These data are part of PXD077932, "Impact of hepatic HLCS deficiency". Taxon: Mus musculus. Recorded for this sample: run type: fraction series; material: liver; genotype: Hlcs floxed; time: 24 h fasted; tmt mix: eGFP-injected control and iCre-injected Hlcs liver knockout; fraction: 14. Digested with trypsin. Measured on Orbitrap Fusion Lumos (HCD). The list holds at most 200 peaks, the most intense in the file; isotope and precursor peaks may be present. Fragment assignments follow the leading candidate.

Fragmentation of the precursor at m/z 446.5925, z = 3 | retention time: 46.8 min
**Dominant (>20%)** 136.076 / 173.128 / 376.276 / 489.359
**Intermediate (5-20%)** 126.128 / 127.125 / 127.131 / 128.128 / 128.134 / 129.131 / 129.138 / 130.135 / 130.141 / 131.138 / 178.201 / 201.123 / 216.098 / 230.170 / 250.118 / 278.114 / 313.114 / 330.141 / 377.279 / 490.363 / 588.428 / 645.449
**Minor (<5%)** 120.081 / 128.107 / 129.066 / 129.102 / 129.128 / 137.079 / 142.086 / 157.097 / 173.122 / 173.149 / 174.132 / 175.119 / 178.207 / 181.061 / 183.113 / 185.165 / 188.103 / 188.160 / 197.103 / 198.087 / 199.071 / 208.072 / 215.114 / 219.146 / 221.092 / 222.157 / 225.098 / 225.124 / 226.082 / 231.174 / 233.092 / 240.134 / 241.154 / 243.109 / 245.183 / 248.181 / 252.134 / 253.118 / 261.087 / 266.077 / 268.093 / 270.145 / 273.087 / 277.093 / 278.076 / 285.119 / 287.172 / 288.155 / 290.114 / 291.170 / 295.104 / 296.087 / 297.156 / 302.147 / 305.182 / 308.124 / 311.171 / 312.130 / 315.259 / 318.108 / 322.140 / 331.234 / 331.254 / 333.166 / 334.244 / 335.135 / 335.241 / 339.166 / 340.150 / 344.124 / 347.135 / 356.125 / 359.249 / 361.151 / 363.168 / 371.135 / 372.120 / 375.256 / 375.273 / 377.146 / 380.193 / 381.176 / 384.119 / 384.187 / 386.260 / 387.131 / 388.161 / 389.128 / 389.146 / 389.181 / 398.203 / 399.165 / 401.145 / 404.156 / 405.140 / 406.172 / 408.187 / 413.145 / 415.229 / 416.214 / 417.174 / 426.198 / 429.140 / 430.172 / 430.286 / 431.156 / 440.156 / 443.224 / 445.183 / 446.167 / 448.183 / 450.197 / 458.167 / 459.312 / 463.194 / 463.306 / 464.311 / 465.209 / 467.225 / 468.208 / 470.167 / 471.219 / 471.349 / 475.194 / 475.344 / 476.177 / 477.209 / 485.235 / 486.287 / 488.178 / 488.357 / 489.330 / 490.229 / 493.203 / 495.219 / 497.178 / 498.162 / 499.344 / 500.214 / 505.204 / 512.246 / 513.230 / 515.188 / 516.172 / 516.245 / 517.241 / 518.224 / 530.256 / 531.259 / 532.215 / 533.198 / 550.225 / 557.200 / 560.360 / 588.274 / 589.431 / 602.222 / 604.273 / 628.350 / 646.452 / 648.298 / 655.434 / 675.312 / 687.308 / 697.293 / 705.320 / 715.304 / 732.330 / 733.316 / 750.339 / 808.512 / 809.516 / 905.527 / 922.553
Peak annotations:
376.276 → y1
489.359 → y2
245.183 → y2^2
588.428 → y3
645.449 → y4
808.512 → y5
922.553 → y6
201.123 → b2
288.155 → b3
416.214 → b4
530.256 → b5
750.339 → b7
359.249 → y1-NH3
471.349 → y2-H2O
905.527 → y6-NH3
183.113 → b2-H2O
270.145 → b3-H2O
398.203 → b4-H2O
512.246 → b5-H2O
513.230 → b5-NH3
675.312 → b6-H2O
732.330 → b7-H2O
733.316 → b7-NH3
173.128 → a2
129.102 → internal GV-CO
157.097 → internal GV
188.103 → internal SQ-CO
198.087 → internal SQ-H2O
215.114 → internal QN-CO
216.098 → internal SQ
221.092 → internal YG
243.109 → internal QN
250.118 → internal NY-CO
278.114 → internal NY
312.130 → internal SQN-H2O
330.141 → internal SQN
335.135 → internal NYG
406.172 → internal QNY
443.224 → internal LSQN
463.194 → internal QNYG
493.203 → internal SQNY
136.076 → immonium Y
230.170 → intact tag
126.128 → reporter ion
127.125 → reporter ion
127.131 → reporter ion
128.128 → reporter ion
128.134 → reporter ion
129.128 → reporter ion
129.131 → reporter ion
129.138 → reporter ion
130.135 → reporter ion
130.141 → reporter ion
131.138 → reporter ion
137.079 → immonium Y M+1
174.132 → a2 M+1
231.174 → intact tag M+1
377.279 → y1 M+1
490.363 → y2 M+1
531.259 → b5 M+1
589.431 → y3 M+1
646.452 → y4 M+1
809.516 → y5 M+1
Leading candidate: SLSQNYGVLK[+229.1629], probability 99%
Modifications: a TMT 6/10/11-plex tag on K10 | Monoisotopic mass: 1336.7554 Da | Error: +0.2 ppm | Intensity explained: 78% | Bond coverage: 8 of 9 | Species: Mus musculus